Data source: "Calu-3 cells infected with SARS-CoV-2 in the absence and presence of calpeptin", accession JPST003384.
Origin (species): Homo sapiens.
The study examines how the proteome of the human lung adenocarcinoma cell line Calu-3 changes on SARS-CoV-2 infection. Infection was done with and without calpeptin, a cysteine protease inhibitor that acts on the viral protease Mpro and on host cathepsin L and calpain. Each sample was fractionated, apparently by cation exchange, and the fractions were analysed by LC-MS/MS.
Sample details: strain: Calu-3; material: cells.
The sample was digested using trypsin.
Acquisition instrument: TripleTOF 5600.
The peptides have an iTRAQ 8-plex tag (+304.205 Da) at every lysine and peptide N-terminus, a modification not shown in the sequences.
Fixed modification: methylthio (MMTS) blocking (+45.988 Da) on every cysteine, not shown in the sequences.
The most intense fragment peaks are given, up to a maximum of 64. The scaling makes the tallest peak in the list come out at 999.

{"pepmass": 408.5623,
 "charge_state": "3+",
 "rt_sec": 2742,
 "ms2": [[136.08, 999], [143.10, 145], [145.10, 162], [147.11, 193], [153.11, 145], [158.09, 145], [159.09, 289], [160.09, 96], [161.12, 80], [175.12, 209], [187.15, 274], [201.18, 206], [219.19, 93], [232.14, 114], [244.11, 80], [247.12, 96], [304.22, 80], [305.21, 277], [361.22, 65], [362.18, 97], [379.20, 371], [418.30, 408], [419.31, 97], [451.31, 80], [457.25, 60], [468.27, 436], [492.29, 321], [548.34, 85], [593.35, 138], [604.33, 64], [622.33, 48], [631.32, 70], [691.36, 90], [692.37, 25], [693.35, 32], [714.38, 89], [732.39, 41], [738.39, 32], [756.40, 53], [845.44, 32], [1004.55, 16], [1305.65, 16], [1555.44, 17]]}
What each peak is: 136.08 immonium Y | 158.09 y1-NH3 | 175.12 y1 | 232.14 y2 | 305.21 tag ion | 362.18 y3-NH3 | 379.20 y3 | 468.27 b1 | 492.29 y4 | 593.35 y5 | 714.38 b3-H2O | 732.39 b3 | 738.39 y6-H2O | 756.40 y6
Proposed sequence: YYTLFGR
Conf.: very strong
Formula: C52[13C]7H86N13[15N]O14
Calculated mass: 1222.6653 Da
Share of listed intensity explained: 51%
Backbone bonds with an ion: 6 of 6
From protein: Bifunctional glutamate/proline--tRNA ligase (EPRS1, P07814)
Neutral mass: 1222.665 Da
Order not shown by the fragments: none